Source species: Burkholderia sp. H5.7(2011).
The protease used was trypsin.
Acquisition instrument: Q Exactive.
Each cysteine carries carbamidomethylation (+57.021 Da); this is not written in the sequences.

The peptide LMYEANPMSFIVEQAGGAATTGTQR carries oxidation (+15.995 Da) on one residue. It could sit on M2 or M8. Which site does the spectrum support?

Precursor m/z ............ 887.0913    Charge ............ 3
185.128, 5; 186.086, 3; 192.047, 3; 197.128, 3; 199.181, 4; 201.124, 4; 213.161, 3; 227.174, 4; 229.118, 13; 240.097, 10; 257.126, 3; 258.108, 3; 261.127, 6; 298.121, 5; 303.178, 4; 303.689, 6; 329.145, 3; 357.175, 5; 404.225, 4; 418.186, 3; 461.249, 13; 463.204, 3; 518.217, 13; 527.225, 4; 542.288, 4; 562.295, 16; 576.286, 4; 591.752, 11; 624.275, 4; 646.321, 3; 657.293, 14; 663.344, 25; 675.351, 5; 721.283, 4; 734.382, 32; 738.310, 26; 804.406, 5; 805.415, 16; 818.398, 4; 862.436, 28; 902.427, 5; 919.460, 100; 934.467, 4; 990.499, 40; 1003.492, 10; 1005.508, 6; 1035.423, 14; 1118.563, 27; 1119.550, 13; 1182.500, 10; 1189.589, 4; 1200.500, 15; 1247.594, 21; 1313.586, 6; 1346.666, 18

Modified at M2: LM[+15.9949]YEANPMSFIVEQAGGAATTGTQR. The fragment evidence, b2 at 261.127, b5 at 624.275 and b6 at 738.310, agrees with M2 but not with M8.

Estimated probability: 99%
Peaks accounted for: 303.178 [y2], 404.225 [y3], 461.249 [y4], 562.295 [y5], 663.344 [y6], 734.382 [y7], 805.415 [y8], 862.436 [y9], 919.460 [y10], 990.499 [y11], 1118.563 [y12], 1247.594 [y13], 1346.666 [y14], 261.127 [b2], 624.275 [b5], 738.310 [b6], 1200.500 [b10], 1313.586 [b11], 646.321 [y6-17], 902.427 [y10-17], 197.128 [b2-64], 721.283 [b6-17], 1035.423 [b9-18], 1182.500 [b10-18], 186.086 [int. AN], 201.124 [int. VE-28], 213.161 [int. IV], 229.118 [int. VE], 240.097 [int. EQ-18], 257.126 [int. QAG], 258.108 [int. EQ], 329.145 [int. EQA], 357.175 [int. VEQ], 463.204 [int. PMSF], 576.286 [int. PMSFI], 675.351 [int. PMSFIV]